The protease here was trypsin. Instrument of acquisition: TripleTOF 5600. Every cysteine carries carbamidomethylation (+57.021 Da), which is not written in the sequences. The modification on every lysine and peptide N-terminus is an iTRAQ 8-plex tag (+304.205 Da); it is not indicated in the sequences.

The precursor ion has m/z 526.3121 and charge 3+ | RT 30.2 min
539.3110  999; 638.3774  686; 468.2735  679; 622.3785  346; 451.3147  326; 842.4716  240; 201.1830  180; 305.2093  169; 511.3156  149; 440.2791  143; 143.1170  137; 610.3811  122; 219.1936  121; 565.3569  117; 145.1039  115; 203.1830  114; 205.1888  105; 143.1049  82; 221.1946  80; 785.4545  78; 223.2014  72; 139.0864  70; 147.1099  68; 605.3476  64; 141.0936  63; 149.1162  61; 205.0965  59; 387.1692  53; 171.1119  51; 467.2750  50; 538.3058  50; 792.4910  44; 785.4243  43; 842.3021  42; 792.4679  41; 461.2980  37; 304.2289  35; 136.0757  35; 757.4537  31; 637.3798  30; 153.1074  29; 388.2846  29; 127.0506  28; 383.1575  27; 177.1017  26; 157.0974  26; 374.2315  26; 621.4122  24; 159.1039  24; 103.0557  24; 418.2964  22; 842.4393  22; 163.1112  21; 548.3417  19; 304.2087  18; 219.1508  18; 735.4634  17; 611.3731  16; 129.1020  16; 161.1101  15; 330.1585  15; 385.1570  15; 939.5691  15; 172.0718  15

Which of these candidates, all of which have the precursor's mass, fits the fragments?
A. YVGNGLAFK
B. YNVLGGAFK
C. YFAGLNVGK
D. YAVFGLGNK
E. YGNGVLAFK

D: YAVFGLGNK.

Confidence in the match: high, 99%
Marked peaks: 136.08 (imm. Y), 143.12 (internal-AV-CO), 171.11 (internal-AV), 172.07 (internal-GN), 177.10 (internal-FG-CO), 205.10 (internal-FG), 305.21 (whole tag), 440.28 (a1), 451.31 (y1), 468.27 (b1), 511.32 (a2), 539.31 (b2), 548.34 (y2-NH3), 565.36 (y2), 605.35 (y3-NH3), 610.38 (a3), 622.38 (y3), 638.38 (b3), 735.46 (y4), 757.45 (a4), 785.45 (b4), 792.49 (y5), 842.47 (b5), 939.57 (y6)